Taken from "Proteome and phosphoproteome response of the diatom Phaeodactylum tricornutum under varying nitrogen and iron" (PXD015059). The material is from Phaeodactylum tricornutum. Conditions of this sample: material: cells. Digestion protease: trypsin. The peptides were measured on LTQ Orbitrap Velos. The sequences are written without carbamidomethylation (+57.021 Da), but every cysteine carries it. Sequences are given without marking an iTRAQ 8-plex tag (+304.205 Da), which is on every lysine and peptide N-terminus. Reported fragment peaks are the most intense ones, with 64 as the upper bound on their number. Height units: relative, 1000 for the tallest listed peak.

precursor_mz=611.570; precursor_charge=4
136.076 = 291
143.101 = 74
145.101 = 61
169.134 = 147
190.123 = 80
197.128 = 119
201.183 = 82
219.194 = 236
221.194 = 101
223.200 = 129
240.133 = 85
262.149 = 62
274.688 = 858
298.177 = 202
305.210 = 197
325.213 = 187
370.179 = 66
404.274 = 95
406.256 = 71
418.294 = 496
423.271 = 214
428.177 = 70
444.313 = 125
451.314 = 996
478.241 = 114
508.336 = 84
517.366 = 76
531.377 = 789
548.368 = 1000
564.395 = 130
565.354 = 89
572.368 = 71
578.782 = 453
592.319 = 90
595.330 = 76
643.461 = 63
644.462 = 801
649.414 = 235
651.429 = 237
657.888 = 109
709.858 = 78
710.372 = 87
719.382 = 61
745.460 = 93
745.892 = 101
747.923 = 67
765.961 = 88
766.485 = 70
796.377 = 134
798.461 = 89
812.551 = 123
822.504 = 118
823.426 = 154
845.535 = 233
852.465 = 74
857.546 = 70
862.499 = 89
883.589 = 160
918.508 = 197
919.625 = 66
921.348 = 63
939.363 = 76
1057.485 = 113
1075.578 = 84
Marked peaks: 451.314 (y1 +K), 564.395 (y2 +I), 651.429 (y3 +S), 798.461 (y4 +M(ox)), 1075.578 (y7 +GGY), 406.256 (b1 +T), 592.319 (b3 +GE), 796.377 (b5 +M(ox)G), 1057.485 (b7 +FN), 136.076 (immonium Y), 305.210 (whole tag)
Putative peptide: TGEM(ox)GFNVVLGGYM(ox)SIK (prob. 0.90)
Modifications: oxidation on M4 and oxidation on M14; Theoretical neutral mass: 2442.2748 Da; Matched intensity: 20%; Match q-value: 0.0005; Taxon: Phaeodactylum tricornutum; Observed mass: 2442.251 Da